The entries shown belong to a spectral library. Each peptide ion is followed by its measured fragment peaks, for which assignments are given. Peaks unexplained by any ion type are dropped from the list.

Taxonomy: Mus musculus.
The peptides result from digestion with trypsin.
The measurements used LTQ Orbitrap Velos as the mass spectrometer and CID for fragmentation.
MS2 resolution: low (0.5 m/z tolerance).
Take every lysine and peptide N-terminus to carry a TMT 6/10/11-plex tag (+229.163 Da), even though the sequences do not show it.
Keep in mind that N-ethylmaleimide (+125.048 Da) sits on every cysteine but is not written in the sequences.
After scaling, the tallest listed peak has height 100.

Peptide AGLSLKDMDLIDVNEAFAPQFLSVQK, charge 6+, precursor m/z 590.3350
376.31:100 [y1]
377.32:9 [y1 isotope]
471.34:6 [b3]
504.37:43 [y2]
505.38:12 [y2 isotope]
515.11:17 [b6^2]
572.69:66 [b7^2]
624.07:23 [y9^2]
638.07:12 [b8^2]
690.44:11 [y4]
695.43:23 [b9^2]
697.36:23 [y10^2]
752.05:43 [b10^2]
808.68:11 [b11^2]
866.10:8 [b12^2]
915.65:11 [b13^2]
Match probability: 99%